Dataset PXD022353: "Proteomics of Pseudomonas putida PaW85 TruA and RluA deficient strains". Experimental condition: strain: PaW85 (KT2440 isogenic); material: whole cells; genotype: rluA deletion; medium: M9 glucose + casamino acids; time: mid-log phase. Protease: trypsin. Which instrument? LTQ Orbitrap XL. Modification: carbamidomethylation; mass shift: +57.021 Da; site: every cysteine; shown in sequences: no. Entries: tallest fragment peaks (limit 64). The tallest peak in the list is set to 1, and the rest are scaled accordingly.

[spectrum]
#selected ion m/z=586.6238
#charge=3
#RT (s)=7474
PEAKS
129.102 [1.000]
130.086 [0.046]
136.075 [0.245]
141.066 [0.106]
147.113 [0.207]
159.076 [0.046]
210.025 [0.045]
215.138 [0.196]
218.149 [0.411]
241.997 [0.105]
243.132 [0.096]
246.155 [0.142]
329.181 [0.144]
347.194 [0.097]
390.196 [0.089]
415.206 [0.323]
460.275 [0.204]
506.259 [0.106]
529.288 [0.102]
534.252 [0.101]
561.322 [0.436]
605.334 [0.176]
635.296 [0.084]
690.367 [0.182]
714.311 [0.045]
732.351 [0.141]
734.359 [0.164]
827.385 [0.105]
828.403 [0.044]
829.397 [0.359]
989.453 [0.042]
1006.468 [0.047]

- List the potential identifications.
  VKYDVFDSNETLEAK
Match confidence: 99%

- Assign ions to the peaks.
  y1-H2O+ 129.10
y5+ 561.32
y2+ 218.15
immonium Y 136.08
y1+ 147.11
y4+ 460.28
int. TL 215.14
y6+ 690.37
b5+ 605.33
y3-H2O+ 329.18
b4+ 506.26
y3+ 347.19
int. LE 243.13
y9+ 1006.47
y1-NH3+ 130.09
y9-NH3+ 989.45

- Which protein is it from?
  Spermidine/putrescine ABC transporter-periplasmic subunit (spuD, Q88CJ9), residues 53 to 67.

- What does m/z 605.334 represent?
  m/z: 605.334 | Ion: b5+ | Description: the first 5 residues (VKYDV), charge 1+

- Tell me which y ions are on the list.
  y1, y2, y3, y4, y5, y6 and y9.

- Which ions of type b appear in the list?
  b4 and b5.